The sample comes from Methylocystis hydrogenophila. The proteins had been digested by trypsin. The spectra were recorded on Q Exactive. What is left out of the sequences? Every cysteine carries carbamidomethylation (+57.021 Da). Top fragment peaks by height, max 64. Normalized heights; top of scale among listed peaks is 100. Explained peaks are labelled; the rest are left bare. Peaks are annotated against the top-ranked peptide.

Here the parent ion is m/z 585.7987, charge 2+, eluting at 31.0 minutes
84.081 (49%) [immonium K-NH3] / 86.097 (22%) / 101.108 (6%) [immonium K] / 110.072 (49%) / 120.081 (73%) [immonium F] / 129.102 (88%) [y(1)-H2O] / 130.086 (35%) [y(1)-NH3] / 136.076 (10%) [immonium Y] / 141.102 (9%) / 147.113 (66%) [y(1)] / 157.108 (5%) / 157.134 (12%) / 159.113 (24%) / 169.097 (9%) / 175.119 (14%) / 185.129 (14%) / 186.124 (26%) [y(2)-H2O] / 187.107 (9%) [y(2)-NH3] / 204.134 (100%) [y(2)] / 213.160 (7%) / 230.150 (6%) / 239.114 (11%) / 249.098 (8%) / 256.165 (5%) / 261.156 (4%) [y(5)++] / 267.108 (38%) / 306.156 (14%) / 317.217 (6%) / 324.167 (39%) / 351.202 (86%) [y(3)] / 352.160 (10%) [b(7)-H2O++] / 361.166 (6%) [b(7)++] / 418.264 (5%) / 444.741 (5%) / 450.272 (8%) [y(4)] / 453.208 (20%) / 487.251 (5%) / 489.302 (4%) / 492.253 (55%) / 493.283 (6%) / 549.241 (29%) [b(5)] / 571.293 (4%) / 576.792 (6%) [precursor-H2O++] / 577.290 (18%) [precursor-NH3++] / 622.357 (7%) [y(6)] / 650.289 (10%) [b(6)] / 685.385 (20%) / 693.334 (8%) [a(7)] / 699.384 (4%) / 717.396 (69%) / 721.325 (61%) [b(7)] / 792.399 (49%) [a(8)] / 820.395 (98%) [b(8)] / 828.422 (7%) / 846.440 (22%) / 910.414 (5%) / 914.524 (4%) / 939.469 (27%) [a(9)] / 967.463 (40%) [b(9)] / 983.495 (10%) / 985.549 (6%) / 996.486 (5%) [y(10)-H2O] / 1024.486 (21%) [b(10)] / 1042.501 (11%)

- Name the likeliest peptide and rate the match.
  RYGGDTAVFGK, 99%
Likely also present: SVHEPMATGLK [z=2] - y(3) 317.22, b(3) 324.17, y(4) 418.26, b(4) 453.21, y(5) 489.30, y(7) 717.40, y(8) 846.44, b(9) 910.41, y(9) 983.50